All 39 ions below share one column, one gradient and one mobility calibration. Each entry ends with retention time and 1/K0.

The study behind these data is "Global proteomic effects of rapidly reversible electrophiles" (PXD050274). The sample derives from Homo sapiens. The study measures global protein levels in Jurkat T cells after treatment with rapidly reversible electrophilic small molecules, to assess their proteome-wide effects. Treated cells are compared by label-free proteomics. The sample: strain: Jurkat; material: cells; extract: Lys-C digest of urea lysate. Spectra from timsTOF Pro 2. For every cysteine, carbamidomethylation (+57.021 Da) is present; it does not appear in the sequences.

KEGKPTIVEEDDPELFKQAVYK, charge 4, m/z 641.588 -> 1/K0 0.904, RT 29.9 min
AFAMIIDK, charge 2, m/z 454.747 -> 1/K0 0.753, RT 32.9 min
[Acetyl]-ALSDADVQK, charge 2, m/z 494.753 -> 1/K0 0.821, RT 25.6 min
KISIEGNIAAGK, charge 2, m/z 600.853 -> 1/K0 0.887, RT 23.7 min
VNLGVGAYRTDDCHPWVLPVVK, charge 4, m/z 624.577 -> 1/K0 0.909, RT 37.8 min
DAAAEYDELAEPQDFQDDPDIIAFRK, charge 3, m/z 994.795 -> 1/K0 0.982, RT 40.5 min
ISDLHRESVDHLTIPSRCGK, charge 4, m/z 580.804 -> 1/K0 0.814, RT 23.3 min
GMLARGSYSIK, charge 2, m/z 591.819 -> 1/K0 0.932, RT 23.5 min
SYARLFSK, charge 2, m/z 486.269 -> 1/K0 0.823, RT 24.3 min
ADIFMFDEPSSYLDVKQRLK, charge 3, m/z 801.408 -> 1/K0 0.961, RT 40.1 min
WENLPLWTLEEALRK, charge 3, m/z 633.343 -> 1/K0 0.882, RT 48.2 min
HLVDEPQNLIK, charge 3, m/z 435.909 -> 1/K0 0.736, RT 27.5 min
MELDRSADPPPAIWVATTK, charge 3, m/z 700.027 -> 1/K0 0.846, RT 35.6 min
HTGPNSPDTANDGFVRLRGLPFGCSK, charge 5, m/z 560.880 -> 1/K0 0.859, RT 32.8 min
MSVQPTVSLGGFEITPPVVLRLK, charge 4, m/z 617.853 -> 1/K0 0.860, RT 47.1 min
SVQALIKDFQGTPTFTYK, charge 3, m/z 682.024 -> 1/K0 0.893, RT 39.9 min
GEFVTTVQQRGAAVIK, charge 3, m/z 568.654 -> 1/K0 0.843, RT 28.6 min
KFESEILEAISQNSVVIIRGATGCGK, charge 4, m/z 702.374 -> 1/K0 0.909, RT 46.5 min
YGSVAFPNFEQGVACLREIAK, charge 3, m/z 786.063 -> 1/K0 0.993, RT 44.6 min
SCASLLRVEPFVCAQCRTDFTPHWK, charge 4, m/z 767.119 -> 1/K0 0.958, RT 36.7 min
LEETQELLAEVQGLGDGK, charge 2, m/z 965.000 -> 1/K0 1.114, RT 43.0 min
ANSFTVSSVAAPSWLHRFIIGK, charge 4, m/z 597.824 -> 1/K0 0.844, RT 43.3 min
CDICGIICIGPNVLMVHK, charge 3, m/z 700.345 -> 1/K0 0.918, RT 43.0 min
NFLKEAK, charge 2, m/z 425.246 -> 1/K0 0.768, RT 18.4 min
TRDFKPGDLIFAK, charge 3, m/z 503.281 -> 1/K0 0.800, RT 31.7 min
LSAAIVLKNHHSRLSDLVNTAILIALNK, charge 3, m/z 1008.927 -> 1/K0 1.156, RT 52.8 min
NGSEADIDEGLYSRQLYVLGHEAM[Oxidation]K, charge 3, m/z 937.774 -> 1/K0 1.111, RT 35.1 min
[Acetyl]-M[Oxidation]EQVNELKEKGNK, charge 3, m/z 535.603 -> 1/K0 0.769, RT 20.5 min
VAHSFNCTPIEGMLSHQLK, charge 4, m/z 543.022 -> 1/K0 0.838, RT 35.2 min
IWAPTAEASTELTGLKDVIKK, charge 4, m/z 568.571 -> 1/K0 0.831, RT 37.9 min
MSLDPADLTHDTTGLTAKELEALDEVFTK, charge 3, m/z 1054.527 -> 1/K0 1.063, RT 50.2 min
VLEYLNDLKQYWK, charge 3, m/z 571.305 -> 1/K0 0.818, RT 41.7 min
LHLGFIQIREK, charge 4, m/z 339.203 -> 1/K0 0.712, RT 32.2 min
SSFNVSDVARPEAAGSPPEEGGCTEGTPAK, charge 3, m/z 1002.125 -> 1/K0 0.988, RT 28.2 min
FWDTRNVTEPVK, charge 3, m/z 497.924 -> 1/K0 0.795, RT 28.2 min
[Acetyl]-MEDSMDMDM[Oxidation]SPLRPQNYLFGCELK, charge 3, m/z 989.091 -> 1/K0 1.017, RT 46.1 min
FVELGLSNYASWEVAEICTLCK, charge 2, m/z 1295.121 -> 1/K0 1.261, RT 49.3 min
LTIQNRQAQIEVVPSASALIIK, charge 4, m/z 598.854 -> 1/K0 0.858, RT 38.1 min
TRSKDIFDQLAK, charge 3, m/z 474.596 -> 1/K0 0.763, RT 27.2 min